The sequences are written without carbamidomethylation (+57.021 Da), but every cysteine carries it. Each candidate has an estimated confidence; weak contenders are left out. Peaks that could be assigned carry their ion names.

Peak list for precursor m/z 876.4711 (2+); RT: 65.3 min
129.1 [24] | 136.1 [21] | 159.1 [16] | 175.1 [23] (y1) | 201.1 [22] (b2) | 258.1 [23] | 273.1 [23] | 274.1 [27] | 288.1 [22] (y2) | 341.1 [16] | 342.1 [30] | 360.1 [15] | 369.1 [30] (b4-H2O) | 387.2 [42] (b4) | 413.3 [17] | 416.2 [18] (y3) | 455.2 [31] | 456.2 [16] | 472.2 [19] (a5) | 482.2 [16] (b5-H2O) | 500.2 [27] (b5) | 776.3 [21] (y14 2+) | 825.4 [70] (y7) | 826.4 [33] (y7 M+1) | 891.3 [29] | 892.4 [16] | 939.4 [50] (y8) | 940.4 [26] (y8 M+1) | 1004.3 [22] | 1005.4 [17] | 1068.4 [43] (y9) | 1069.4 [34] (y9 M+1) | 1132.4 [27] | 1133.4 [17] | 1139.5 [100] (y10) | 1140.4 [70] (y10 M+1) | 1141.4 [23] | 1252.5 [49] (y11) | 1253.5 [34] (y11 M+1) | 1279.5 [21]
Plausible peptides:
1. EAADIIAENPQAIQLR | 50%
2. EAADIIAENPQALQLR | 50%
Mass alone cannot separate the I and L versions.

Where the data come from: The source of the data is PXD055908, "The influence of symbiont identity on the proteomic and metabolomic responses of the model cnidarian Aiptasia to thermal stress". The sample was taken from Exaiptasia diaphana. Recorded for this sample: material: host tissue fraction (symbionts removed). The protease used was trypsin. Instrument: Orbitrap Fusion Lumos (fragmentation by HCD). Fragments were measured at unit resolution, so match them within 0.5 m/z.